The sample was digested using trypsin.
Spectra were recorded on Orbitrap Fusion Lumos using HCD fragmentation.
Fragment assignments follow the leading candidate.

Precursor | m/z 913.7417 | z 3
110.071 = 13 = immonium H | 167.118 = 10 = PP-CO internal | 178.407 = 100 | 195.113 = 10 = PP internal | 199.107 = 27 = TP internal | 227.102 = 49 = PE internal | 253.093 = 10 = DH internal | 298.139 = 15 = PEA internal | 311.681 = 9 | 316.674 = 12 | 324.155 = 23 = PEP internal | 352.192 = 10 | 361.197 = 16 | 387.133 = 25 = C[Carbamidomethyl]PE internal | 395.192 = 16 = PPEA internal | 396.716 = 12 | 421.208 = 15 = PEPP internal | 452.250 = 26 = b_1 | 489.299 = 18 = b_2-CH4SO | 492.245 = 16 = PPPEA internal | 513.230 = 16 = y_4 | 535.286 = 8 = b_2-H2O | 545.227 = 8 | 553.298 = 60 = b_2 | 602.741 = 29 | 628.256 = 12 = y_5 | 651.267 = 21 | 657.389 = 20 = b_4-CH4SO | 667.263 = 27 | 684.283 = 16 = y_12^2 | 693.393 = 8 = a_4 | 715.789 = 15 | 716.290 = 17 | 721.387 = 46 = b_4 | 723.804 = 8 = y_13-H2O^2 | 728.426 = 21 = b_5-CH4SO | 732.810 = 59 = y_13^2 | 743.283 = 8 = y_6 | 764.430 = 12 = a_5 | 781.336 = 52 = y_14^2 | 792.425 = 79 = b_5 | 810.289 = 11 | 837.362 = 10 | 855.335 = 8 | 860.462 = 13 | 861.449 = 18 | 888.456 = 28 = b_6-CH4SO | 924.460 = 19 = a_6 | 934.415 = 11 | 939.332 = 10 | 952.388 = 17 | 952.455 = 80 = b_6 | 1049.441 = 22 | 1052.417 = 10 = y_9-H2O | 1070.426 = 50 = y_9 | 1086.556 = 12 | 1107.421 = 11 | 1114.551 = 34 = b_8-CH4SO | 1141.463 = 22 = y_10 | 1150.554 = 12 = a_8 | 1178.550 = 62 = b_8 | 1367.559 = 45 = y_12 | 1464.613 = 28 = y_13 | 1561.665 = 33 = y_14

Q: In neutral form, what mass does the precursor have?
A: 2738.203 Da, which is the difference m/z − 1.00728 multiplied by 3.

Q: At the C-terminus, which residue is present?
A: Leucine or isoleucine (L/I)

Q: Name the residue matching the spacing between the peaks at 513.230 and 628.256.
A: The gap amounts to 115.026; the matching residue is aspartate (D) at residue mass 115.027.

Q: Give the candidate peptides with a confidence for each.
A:
1. [TMTpro]-M[Oxidation]TPAAC[Carbamidomethyl]PEPPPEAPTEDDHDEL | 99%

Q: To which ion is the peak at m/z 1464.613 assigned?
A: m/z 1464.613 is y_13: the last 13 residues (PPEAPTEDDHDEL), charge 1+.